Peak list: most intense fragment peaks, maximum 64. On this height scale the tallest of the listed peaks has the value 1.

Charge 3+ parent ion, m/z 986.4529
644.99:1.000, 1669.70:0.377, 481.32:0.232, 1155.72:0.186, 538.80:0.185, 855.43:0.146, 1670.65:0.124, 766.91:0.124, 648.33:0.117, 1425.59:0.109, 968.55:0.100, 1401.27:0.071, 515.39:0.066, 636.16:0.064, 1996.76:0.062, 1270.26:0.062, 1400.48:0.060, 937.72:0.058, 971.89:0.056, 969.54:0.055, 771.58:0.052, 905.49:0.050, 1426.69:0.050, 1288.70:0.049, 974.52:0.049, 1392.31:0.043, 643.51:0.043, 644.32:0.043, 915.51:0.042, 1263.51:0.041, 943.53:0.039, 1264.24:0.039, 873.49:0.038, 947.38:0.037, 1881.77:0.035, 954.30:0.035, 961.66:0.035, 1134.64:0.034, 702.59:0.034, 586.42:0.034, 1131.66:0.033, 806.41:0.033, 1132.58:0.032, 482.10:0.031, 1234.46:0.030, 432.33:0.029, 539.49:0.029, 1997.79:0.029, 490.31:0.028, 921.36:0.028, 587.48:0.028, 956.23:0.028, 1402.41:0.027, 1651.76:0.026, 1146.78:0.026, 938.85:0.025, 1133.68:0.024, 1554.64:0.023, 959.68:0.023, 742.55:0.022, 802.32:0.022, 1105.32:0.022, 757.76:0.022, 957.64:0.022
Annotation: 432.33 = b2+; 481.32 = y6++; 490.31 = y4+; 538.80 = y7++; 586.42 = y5-H2O+; 644.99 = y9++; 648.33 = b4+; 766.91 = y11++; 806.41 = b6+; 905.49 = b7+; 943.53 = y6-H2O+; 961.66 = y6+; 1105.32 = y18++; 1155.72 = y19++; 1234.46 = b19++; 1263.51 = y21++; 1270.26 = b20++; 1288.70 = y9+; 1392.31 = b22++; 1425.59 = b12+; 1426.69 = b12+ M+1; 1554.64 = b13+; 1651.76 = b14-H2O+; 1669.70 = b14+; 1670.65 = b14+ M+1; 1881.77 = b16+; 1996.76 = b17+; 1997.79 = b17+ M+1
Interpretation: (+229.16)-SDTDTGVC(+57.02)SGTDEDPDDK(+229.16)NAPFR
Est. probability: 99%
Elemental formula: C115[13C]8H191N31[15N]2O49S
Monoisotopic mass: 2956.3398 Da
Precursor error: -1.0 ppm
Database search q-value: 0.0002
Observed mass: 2956.337 Da
Residues the ladder does not order: S1-D2, T3-D4, C8-D12, P15-D16, K18-N19, P21-F22

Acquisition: The sample analysed here came from Homo sapiens. Digestion enzyme: trypsin. Acquisition details: instrument Orbitrap Fusion Lumos, fragmentation CID. Fragment m/z values are accurate only to about 0.5.